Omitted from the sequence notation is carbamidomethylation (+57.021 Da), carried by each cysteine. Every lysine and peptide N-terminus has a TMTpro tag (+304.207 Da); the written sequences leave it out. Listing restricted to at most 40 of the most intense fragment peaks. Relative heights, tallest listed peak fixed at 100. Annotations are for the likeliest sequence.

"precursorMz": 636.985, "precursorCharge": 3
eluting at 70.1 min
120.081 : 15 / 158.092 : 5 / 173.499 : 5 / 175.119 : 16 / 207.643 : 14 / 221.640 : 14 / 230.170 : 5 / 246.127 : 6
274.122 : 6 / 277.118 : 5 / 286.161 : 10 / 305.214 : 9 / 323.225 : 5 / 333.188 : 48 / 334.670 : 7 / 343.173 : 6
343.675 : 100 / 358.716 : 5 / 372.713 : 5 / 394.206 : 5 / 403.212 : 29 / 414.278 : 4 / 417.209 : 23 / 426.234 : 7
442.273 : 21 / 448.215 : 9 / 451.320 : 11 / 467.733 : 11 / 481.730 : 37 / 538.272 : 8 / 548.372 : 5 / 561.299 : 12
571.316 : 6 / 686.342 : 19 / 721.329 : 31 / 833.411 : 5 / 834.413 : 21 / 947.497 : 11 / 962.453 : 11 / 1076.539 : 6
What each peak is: 120.081 (F immonium), 158.092 (y1-NH3), 175.119 (y1), 221.640 (b1²⁺), 246.127 (int. LC-CO), 274.122 (int. LC), 277.118 (int. FE), 286.161 (b2²⁺), 305.214 (cleaved tag), 333.188 (y3), 334.670 (b3-H2O²⁺), 343.675 (b3²⁺), 414.278 (a1), 417.209 (b4²⁺), 442.273 (b1), 448.215 (y4), 481.730 (b5²⁺), 538.272 (b6²⁺), 561.299 (y5), 571.316 (b2), 686.342 (b3), 721.329 (y6), 833.411 (b4), 834.413 (y7), 947.497 (y8), 962.453 (b5), 1076.539 (y9)
Best match: HEDFELLCLDGTR (prob. 99%)
PTMs: only the fixed ones | Formula: C76[13C]7H130N20[15N]2O27S | Theoretical neutral mass: 1907.9372 Da | Intensity explained: 80% | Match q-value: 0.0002 | Order not fixed by the main ion series: G11-T12

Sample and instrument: Sampled organism(s): Rattus norvegicus. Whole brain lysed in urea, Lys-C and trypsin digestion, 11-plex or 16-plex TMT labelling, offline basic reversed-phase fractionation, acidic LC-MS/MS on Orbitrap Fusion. Sample conditions: material: whole brain. The proteins had been digested by trypsin. Fragmentation was carried out by HCD, with Orbitrap Fusion as the instrument.